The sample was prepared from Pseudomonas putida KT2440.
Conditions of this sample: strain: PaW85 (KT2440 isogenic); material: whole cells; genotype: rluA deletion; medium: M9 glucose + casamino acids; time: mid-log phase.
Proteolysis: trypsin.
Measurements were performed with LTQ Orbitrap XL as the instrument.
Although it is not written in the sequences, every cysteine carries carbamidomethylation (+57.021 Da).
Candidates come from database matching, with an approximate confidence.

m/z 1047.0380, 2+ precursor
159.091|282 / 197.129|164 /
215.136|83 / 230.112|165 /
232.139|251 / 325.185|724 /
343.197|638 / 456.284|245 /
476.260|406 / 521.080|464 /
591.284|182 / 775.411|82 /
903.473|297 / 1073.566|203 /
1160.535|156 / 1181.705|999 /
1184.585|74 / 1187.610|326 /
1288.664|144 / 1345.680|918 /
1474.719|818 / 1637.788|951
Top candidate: ITQIYEGTNGIQALDLMGR (prob. 99%)
PTMs: none; Calculated monoisotopic mass: 2092.0623 Da; From protein: 3-methylmercaptopropionyl-CoA dehydrogenase (PP_0370, Q88QW4); Location: 437-455; Measured neutral mass: 2092.061 Da
Peak assignments:
y2: 232.139
y4: 476.260
y5: 591.284
y7: 775.411
y8: 903.473
y10: 1073.566
y11: 1187.610
y12: 1288.664
y13: 1345.680
y14: 1474.719
y15: 1637.788
b2: 215.136
b3: 343.197
b4: 456.284
b2-H2O: 197.129
b3-H2O: 325.185
internal TQ: 230.112